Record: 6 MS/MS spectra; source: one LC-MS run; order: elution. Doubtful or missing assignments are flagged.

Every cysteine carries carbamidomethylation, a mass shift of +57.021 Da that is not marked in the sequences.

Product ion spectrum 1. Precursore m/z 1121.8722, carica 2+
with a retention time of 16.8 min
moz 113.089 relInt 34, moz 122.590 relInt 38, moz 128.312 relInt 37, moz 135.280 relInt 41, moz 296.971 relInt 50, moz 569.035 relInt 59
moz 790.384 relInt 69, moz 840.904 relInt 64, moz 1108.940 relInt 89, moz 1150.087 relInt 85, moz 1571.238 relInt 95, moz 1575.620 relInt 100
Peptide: unassigned

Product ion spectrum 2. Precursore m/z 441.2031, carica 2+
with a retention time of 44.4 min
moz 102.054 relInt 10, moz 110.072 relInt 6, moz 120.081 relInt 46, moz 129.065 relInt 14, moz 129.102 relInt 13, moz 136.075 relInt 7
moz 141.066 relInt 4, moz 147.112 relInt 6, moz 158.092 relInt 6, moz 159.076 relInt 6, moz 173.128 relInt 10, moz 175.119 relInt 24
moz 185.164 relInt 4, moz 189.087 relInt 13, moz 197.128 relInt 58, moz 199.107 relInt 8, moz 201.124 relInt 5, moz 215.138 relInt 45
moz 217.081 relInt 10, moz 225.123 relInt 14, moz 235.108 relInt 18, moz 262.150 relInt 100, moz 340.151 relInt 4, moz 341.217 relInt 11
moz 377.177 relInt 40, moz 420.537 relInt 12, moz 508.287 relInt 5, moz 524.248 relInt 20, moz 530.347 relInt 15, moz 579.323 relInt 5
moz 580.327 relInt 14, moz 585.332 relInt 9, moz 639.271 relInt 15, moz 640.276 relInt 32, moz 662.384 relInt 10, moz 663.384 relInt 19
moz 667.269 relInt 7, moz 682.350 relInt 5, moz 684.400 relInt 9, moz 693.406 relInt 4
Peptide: no peptide assigned

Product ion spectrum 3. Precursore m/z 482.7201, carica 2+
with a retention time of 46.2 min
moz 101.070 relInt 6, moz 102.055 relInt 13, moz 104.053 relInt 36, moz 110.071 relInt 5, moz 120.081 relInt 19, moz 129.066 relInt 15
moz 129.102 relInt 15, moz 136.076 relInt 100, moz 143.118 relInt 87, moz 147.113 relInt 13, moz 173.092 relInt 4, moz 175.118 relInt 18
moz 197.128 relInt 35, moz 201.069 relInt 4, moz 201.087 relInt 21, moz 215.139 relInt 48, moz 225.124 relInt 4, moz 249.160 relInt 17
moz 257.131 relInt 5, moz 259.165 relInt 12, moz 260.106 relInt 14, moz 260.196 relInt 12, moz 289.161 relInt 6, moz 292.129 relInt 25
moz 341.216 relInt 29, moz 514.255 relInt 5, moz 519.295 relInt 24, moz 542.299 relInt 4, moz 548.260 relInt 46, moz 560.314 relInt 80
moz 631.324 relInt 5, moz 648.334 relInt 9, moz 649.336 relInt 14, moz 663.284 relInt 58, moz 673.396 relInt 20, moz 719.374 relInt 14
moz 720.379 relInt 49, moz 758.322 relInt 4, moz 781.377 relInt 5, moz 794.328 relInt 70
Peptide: GIMDCVNR
Conf.: good
Molecular formula: C37H65N13O13S2 | Taxon: Drosophila melanogaster
Identified fragments:
moz 101.070 relInt 6 assignment none, moz 102.055 relInt 13 assignment none, moz 104.053 relInt 36 assignment immonium M, moz 110.071 relInt 5 assignment none, moz 120.081 relInt 19 assignment none, moz 129.066 relInt 15 assignment none
moz 129.102 relInt 15 assignment none, moz 136.076 relInt 100 assignment none, moz 143.118 relInt 87 assignment a2, moz 147.113 relInt 13 assignment none, moz 173.092 relInt 4 assignment none, moz 175.118 relInt 18 assignment y1
moz 197.128 relInt 35 assignment none, moz 201.069 relInt 4 assignment none, moz 201.087 relInt 21 assignment none, moz 215.139 relInt 48 assignment none, moz 225.124 relInt 4 assignment none, moz 249.160 relInt 17 assignment none
moz 257.131 relInt 5 assignment none, moz 259.165 relInt 12 assignment none, moz 260.106 relInt 14 assignment none, moz 260.196 relInt 12 assignment none, moz 289.161 relInt 6 assignment y2, moz 292.129 relInt 25 assignment none
moz 341.216 relInt 29 assignment none, moz 514.255 relInt 5 assignment none, moz 519.295 relInt 24 assignment none, moz 542.299 relInt 4 assignment none, moz 548.260 relInt 46 assignment y4, moz 560.314 relInt 80 assignment none
moz 631.324 relInt 5 assignment none, moz 648.334 relInt 9 assignment none, moz 649.336 relInt 14 assignment none, moz 663.284 relInt 58 assignment y5, moz 673.396 relInt 20 assignment none, moz 719.374 relInt 14 assignment none
moz 720.379 relInt 49 assignment none, moz 758.322 relInt 4 assignment none, moz 781.377 relInt 5 assignment none, moz 794.328 relInt 70 assignment y6

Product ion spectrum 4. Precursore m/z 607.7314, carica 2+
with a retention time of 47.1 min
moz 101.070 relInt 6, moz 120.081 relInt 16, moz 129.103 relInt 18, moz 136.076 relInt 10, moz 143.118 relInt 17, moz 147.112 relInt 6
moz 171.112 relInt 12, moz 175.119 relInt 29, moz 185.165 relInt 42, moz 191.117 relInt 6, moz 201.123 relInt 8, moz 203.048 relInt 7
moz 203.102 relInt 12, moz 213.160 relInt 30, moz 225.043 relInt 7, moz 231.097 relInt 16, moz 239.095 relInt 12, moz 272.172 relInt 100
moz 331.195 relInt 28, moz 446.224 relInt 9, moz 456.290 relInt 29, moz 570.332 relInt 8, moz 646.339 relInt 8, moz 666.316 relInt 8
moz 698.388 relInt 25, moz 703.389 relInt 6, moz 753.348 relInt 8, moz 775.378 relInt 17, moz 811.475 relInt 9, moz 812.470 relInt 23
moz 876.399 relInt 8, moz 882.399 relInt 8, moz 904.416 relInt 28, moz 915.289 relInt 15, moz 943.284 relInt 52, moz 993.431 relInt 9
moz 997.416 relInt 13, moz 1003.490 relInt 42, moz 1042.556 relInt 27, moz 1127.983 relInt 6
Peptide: none found

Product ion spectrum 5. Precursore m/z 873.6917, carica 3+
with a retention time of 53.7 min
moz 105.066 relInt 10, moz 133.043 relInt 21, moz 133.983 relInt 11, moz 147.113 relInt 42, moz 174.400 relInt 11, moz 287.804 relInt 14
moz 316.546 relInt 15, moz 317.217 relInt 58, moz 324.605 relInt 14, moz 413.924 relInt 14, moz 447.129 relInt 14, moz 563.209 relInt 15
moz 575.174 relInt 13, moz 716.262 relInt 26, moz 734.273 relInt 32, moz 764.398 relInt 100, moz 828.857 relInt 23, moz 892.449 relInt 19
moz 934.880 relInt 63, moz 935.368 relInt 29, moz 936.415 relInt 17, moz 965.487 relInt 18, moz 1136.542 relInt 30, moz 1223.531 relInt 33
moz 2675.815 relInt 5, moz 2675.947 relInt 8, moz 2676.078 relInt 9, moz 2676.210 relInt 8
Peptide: no reliable match

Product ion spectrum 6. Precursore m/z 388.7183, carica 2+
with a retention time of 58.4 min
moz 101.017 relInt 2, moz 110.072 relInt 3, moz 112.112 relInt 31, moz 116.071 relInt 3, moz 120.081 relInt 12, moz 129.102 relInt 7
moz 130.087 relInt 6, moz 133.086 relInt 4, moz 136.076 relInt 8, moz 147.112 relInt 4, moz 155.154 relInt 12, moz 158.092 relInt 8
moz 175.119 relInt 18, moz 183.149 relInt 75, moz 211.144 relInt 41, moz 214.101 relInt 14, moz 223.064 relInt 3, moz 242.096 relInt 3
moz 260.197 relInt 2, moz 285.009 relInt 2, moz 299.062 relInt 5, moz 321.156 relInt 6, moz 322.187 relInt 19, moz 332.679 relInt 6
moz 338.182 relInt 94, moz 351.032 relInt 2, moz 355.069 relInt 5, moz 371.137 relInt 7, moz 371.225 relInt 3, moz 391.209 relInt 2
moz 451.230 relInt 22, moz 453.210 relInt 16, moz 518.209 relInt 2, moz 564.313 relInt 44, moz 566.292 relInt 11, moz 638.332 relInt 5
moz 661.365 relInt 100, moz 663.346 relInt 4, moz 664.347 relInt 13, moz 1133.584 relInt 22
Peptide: IPSFQGK
Conf.: tentative
Identified fragments:
moz 101.017 relInt 2 assignment none, moz 110.072 relInt 3 assignment none, moz 112.112 relInt 31 assignment none, moz 116.071 relInt 3 assignment none, moz 120.081 relInt 12 assignment immonium F, moz 129.102 relInt 7 assignment y1-H2O
moz 130.087 relInt 6 assignment y1-NH3, moz 133.086 relInt 4 assignment none, moz 136.076 relInt 8 assignment none, moz 147.112 relInt 4 assignment y1, moz 155.154 relInt 12 assignment none, moz 158.092 relInt 8 assignment none
moz 175.119 relInt 18 assignment none, moz 183.149 relInt 75 assignment a2, moz 211.144 relInt 41 assignment b2, moz 214.101 relInt 14 assignment none, moz 223.064 relInt 3 assignment none, moz 242.096 relInt 3 assignment none
moz 260.197 relInt 2 assignment none, moz 285.009 relInt 2 assignment none, moz 299.062 relInt 5 assignment none, moz 321.156 relInt 6 assignment none, moz 322.187 relInt 19 assignment none, moz 332.679 relInt 6 assignment none
moz 338.182 relInt 94 assignment none, moz 351.032 relInt 2 assignment none, moz 355.069 relInt 5 assignment none, moz 371.137 relInt 7 assignment none, moz 371.225 relInt 3 assignment none, moz 391.209 relInt 2 assignment none
moz 451.230 relInt 22 assignment none, moz 453.210 relInt 16 assignment none, moz 518.209 relInt 2 assignment none, moz 564.313 relInt 44 assignment none, moz 566.292 relInt 11 assignment y5, moz 638.332 relInt 5 assignment none
moz 661.365 relInt 100 assignment none, moz 663.346 relInt 4 assignment y6, moz 664.347 relInt 13 assignment none, moz 1133.584 relInt 22 assignment none

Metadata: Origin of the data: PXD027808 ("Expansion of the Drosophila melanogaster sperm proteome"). Material from Drosophila melanogaster was analysed. Sperm in LDS buffer with reducing agent, 1D SDS-PAGE, in-gel trypsin digestion; nano C18 EASY-spray column, 120 min acetonitrile gradient; Q Exactive, data-dependent Top 20 MS/MS. The sample: strain: w1118; material: sperm from seminal vesicles; time: 7 days old; medium: cornmeal medium. Cleaved with trypsin. Acquisition was done on Q Exactive.